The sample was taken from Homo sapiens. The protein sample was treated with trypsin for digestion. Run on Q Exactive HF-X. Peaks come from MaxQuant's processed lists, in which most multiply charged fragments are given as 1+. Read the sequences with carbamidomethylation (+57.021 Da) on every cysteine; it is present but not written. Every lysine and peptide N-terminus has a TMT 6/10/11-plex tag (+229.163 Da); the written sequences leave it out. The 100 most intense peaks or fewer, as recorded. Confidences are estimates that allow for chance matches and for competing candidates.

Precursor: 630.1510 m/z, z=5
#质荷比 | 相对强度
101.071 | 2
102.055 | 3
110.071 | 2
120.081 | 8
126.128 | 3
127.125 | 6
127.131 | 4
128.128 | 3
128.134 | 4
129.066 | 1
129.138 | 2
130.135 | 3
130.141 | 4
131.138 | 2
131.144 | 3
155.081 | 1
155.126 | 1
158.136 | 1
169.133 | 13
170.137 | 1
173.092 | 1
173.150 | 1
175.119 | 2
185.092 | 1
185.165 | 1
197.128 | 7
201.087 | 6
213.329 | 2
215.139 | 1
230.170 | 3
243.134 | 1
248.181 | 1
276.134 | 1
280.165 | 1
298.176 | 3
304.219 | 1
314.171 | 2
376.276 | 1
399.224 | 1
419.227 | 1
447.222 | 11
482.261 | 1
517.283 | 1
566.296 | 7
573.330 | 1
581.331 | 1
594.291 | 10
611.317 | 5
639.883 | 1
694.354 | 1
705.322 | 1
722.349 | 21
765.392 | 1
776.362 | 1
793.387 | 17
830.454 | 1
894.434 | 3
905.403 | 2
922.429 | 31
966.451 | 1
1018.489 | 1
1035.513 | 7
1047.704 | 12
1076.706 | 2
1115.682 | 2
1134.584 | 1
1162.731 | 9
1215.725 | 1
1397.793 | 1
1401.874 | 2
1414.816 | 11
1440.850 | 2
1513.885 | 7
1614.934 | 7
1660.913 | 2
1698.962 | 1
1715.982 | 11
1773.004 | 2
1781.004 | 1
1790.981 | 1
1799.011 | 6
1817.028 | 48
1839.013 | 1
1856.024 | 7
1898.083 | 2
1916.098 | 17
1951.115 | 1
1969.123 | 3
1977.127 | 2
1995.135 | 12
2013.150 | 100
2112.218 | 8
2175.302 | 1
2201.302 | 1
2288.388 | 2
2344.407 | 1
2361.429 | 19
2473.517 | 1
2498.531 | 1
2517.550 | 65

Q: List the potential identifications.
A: GCFQAEIVPVTTTVHDDKGTKR - confident, 99%

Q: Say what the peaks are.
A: 2013.150 is y14, 1817.028 is y12, 922.429 is b6, 722.349 is b4, 1916.098 is y13, 793.387 is b5, 169.133 is VP-CO internal, 1047.704 is y5, 1995.135 is y14-H2O, 1414.816 is y8, 447.222 is b2, 1715.982 is y11, 594.291 is b3, 1162.731 is y6, 2112.218 is y15, 120.081 is immonium F, 197.128 is VP internal, 1513.885 is y9, 1614.934 is y10, 1035.513 is b7, 566.296 is a3, 201.087 is AE internal, 127.125 is tag reporter, 1799.011 is y12-H2O, 128.134 is tag reporter, 130.141 is tag reporter, 127.131 is tag reporter, 130.135 is tag reporter, 230.170 is tag ion, 126.128 is tag reporter, 894.434 is a6, 131.144 is tag reporter, 128.128 is tag reporter, 102.055 is immonium E, 298.176 is PVT internal, 314.171 is AEI internal, 131.138 is tag reporter, 129.138 is tag reporter, 175.119 is y1, 110.071 is immonium H, 101.071 is immonium Q, 905.403 is b6-NH3, 1898.083 is y13-H2O, 215.139 is EI-CO internal, 1397.793 is y8-NH3, 694.354 is a4, 776.362 is b5-NH3, 1134.584 is b8, 243.134 is EI internal, 170.137 is VP-CO internal 13C, 280.165 is PVT-H2O internal, 419.227 is a2, 765.392 is a5, 1698.962 is y11-NH3, 705.322 is b4-NH3, 276.134 is FQ internal, 173.092 is AE-CO internal, 1018.489 is b7-NH3, 399.224 is PVTT internal

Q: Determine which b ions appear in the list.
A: b2, b3, b4, b5, b6, b7 and b8.

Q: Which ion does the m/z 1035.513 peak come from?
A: The peak at m/z 1035.513 is b7: the first 7 residues (GCFQAEI), charge 1+.

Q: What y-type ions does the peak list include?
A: y1, y5, y6, y8, y9, y10, y11, y12, y13, y14 and y15.

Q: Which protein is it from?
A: 3-ketoacyl-CoA thiolase, peroxisomal (ACAA1, P09110), residues 217 to 238.